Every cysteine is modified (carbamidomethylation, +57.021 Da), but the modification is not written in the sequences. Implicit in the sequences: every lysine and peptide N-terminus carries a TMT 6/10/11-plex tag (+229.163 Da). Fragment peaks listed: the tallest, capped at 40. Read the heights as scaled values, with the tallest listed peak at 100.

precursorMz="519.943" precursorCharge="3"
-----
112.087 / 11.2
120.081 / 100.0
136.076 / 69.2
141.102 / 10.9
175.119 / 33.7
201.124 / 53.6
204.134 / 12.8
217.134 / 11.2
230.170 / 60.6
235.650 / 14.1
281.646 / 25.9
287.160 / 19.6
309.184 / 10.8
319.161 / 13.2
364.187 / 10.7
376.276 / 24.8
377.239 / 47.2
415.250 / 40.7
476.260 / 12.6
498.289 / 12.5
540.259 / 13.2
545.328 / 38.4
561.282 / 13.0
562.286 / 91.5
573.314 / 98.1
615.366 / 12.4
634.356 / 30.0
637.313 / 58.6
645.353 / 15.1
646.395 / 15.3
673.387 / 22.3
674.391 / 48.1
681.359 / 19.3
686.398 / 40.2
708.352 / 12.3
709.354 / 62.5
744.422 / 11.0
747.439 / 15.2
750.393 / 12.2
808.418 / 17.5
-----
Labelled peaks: {"175.119": "y1 +R", "540.259": "y4 +FM[+15.9949]A", "637.313": "y5 +P", "319.161": "y5²⁺", "750.393": "y6 +L", "415.250": "b2 +QG", "562.286": "b3 +M[+15.9949]", "709.354": "b4 +F", "808.418": "b5 +V", "476.260": "y4-CH4SO", "573.314": "y5-CH4SO", "287.160": "y5-CH4SO²⁺", "686.398": "y6-CH4SO", "498.289": "b3-CH4SO", "645.353": "b4-CH4SO", "744.422": "b5-CH4SO", "681.359": "a4", "112.087": "Imm-R-NH3", "120.081": "Imm-F", "230.170": "whole tag"}
ID: QGM[+15.9949]FVLPFM[+15.9949]AR 99%
PTMs: oxidation on M3 and oxidation on M9; Elemental formula: C68[13C]4H113N16[15N]O17S2; Intensity explained: 60%; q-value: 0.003; Protein: Photosystem II CP47 reaction center protein (psbB, P31094); Species: Synechococcus elongatus; Neutral mass: 1556.807 Da; Order taken from the database: Q1-G2, F8-A10

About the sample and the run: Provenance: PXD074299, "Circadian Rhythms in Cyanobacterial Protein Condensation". Source species: Synechococcus elongatus PCC 7942 = FACHB-805. Experimental condition: strain: PCC 7942; time: dusk; extract: insoluble pellet fraction. Protease used: trypsin. MS2 spectra: HCD, acquired on Orbitrap Fusion Lumos.